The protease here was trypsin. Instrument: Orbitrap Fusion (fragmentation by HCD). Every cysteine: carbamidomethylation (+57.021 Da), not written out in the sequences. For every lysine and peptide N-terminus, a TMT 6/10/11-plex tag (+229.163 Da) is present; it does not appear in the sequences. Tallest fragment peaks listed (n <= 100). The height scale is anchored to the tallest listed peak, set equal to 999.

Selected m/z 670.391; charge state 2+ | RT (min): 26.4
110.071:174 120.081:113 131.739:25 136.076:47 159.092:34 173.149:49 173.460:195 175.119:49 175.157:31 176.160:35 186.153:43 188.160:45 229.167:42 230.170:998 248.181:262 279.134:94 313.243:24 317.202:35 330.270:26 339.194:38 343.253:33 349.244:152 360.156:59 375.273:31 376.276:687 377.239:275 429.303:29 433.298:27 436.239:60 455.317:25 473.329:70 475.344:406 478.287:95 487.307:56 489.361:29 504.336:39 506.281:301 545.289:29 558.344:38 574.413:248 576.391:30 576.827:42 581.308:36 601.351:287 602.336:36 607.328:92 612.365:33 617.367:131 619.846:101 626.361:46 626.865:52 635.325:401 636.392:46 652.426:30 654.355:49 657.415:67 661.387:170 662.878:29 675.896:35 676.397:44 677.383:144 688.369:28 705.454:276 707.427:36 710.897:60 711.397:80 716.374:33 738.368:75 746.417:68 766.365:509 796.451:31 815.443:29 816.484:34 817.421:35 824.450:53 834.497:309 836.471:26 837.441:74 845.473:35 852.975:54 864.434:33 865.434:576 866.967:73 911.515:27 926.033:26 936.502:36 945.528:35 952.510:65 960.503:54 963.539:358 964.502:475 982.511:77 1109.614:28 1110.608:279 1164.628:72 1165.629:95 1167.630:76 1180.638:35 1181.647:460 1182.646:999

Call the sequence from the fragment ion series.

Since the precursor at m/z 670.391 has charge 2+, its neutral mass is 1338.767 Da.

y series read C-terminus first; origin at water plus a proton (19.018):
y1 376.276: +357.258 = K(+229.16)
y2 475.344: +99.068 = V
y3 574.413: +99.069 = V
y4 705.454: +131.041 = M
y5 834.497: +129.043 = E
y6 963.539: +129.042 = E
From: last y ion; to: whole peptide (MH+); difference: 376.24 = F with the terminal +229.16

b ladder as read from the N-terminus, with a proton (1.007) as the base:
b1 377.239: +376.232 = F with the terminal +229.16
b2 506.281: +129.042 = E
b3 635.325: +129.044 = E
b4 766.365: +131.040 = M
b5 865.434: +99.069 = V
b6 964.502: +99.068 = V
MH+ - H2O - last b ion: 357.26 = K(+229.16)

So the match is FEEMVVK, and its mass works out to 1338.762 Da.

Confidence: confident, 99%
Fragment assignments: imm. F (120.081), tag ion (230.170), a1 (349.244), int(EMV) (360.156), y1 (376.276), b1 (377.239), y2 (475.344), a2 (478.287), b2 (506.281), y3 (574.413), a3 (607.328), b3 (635.325), prec-H2O 2+ (661.387), y4 (705.454), a4 (738.368), b4 (766.365), y5-H2O (816.484), y5 (834.497), a5 (837.441), b5 (865.434), a6 (936.502), y6-H2O (945.528), y6 (963.539), b6 (964.502)